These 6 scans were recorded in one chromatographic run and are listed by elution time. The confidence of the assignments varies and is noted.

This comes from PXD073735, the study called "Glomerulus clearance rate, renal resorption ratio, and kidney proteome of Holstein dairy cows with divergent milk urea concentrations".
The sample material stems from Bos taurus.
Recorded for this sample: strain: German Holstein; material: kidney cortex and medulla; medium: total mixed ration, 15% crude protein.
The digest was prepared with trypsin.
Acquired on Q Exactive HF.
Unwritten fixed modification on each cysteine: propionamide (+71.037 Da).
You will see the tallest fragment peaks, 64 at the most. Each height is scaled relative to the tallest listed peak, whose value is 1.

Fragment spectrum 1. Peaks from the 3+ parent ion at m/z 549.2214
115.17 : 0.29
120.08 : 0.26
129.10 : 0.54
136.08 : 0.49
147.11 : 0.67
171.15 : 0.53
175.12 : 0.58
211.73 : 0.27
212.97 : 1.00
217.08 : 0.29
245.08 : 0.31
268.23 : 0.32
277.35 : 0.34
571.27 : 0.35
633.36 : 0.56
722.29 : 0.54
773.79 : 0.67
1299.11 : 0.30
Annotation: nothing assigned
Suggested sequence: no peptide assigned

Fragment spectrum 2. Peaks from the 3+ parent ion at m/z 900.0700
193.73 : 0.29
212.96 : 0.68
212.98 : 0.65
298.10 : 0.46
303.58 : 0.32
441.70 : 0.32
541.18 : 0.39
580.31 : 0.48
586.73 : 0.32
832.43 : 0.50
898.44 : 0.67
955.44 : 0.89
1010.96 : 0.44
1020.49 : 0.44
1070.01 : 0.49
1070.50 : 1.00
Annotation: nothing assigned
Suggested sequence: not identified

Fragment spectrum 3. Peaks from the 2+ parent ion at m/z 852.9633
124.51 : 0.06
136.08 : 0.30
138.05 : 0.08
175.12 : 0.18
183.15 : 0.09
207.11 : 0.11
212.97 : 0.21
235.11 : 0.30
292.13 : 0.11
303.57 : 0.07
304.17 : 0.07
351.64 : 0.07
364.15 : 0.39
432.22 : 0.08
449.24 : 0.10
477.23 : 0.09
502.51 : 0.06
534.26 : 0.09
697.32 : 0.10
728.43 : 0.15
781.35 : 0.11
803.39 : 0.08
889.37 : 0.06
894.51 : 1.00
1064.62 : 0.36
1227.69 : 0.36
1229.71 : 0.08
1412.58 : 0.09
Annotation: nothing assigned
Suggested sequence: not identified
A peptide near this m/z would explain some peaks: YAEIYGIPSAHTLLR, 2+, precursor 852.46. Ions: 175.12 is y1, 235.11 is b2, 364.15 is b3, 477.23 is b4, 697.32 is b6, 894.51 is y8, 1064.62 is y10, 1227.69 is y11

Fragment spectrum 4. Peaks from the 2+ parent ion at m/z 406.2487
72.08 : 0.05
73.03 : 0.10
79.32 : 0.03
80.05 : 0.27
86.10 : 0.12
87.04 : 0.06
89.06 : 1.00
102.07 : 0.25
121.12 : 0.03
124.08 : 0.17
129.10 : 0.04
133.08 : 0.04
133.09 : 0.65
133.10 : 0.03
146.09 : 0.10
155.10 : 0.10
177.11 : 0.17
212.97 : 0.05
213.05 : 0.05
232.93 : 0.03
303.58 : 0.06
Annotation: nothing assigned
Suggested sequence: no reliable match

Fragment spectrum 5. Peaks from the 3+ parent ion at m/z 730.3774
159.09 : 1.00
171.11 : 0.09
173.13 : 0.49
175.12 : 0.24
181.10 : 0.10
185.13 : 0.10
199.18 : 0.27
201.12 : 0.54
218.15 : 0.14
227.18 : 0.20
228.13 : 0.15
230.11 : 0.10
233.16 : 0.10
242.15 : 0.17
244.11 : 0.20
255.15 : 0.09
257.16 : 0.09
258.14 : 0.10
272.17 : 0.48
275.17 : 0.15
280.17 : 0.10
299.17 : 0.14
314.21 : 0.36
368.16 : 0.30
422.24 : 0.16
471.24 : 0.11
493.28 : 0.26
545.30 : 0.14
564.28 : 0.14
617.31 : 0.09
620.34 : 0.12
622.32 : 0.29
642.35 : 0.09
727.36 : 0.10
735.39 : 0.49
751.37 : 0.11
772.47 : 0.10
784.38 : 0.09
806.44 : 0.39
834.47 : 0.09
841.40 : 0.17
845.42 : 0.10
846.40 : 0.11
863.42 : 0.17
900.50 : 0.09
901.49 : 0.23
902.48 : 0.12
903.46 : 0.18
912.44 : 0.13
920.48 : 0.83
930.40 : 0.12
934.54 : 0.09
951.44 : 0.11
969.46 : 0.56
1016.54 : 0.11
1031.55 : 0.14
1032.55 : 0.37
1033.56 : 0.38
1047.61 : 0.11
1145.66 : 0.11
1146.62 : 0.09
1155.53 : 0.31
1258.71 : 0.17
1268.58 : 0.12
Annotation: nothing assigned
Suggested sequence: none found
A peptide near this m/z would explain some peaks: GATDDKGPVAGWINALEAFQK, 3+, precursor 730.03. Ions: 230.11 is b3, 275.17 is y2, 422.24 is y3, 493.28 is y4, 622.32 is y5, 806.44 is y7, 841.40 is b9, 912.44 is b10, 920.48 is y8, 969.46 is b11

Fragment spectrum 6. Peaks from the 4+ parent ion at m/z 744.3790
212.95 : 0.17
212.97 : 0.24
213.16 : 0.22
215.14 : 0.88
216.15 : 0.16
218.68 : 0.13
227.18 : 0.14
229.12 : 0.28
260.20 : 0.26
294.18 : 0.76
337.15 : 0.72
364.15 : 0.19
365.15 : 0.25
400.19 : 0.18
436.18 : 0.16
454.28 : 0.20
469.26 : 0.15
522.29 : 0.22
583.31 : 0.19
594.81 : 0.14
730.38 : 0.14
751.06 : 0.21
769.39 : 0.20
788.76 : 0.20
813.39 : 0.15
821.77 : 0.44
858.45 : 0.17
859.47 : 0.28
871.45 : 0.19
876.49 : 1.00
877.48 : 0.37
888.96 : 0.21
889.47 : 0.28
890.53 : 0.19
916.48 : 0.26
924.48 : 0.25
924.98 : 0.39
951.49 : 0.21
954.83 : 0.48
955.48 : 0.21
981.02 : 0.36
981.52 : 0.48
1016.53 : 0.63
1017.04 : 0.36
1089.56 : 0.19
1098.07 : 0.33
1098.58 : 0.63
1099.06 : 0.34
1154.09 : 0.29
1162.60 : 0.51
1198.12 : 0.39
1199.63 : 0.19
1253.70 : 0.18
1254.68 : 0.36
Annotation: nothing assigned
Suggested sequence: no reliable match